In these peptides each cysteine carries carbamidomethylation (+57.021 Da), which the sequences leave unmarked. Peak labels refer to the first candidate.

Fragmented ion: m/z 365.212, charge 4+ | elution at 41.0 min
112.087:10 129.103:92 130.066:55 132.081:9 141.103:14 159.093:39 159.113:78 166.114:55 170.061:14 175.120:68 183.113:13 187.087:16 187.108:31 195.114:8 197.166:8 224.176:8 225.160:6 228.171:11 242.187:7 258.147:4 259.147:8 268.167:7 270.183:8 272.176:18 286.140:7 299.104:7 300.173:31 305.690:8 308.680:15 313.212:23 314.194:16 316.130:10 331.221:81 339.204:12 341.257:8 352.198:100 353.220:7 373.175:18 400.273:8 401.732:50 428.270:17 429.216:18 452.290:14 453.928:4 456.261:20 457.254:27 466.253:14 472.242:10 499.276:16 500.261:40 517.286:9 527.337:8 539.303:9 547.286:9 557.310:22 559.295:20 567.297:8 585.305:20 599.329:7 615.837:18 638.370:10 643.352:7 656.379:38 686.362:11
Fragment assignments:
| m/z | ion |
|---|---|
| 175.120 | y1 +R |
| 331.221 | y2 +R |
| 166.114 | y2++ |
| 517.286 | y4 +AD |
| 259.147 | y4++ |
| 308.680 | y5++ +V |
| 352.198 | y6++ +S |
| 401.732 | y7++ +V |
| 466.253 | y8++ +E |
| 559.295 | y9++ +W |
| 615.837 | y10++ +L |
| 228.171 | b2 +VK |
| 341.257 | b3 +L |
| 527.337 | b4 +W |
| 656.379 | b5 +E |
| 313.212 | y2-H2O |
| 314.194 | y2-NH3 |
| 499.276 | y4-H2O |
| 500.261 | y4-NH3 |
| 599.329 | y5-NH3 |
| 686.362 | y6-NH3 |
| 638.370 | b5-H2O |
| 159.113 | int VS-CO |
| 187.108 | int VS |
| 242.187 | int KL |
| 258.147 | int SVA |
| 272.176 | int LW-CO |
| 286.140 | int VAD |
| 300.173 | int LW |
| 316.130 | int WE |
| 373.175 | int SVAD |
| 428.270 | int KLW |
| 429.216 | int LWE |
| 557.310 | int KLWE |
| 112.087 | Imm-R-NH3 |
| 159.093 | Imm-W |
Peptide: VKLWEVSVADRR
Probability correct: 0.99
Modified residues: none
Molecular formula: C65H108N20O18
Explained intensity: 69%
Backbone bonds with an ion: 9 of 11
Source protein: NF-kappa-B inhibitor-interacting Ras-like protein 2 (NKIRAS2, Q9NYR9)
Location: 144-155
Protein's organism: Homo sapiens
Neutral mass: 1456.819 Da
Residues whose order the peaks leave open: V1-K2, A9-D10

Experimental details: Sample organism: Homo sapiens. Digestion enzyme: trypsin. Precursor fragmentation: HCD.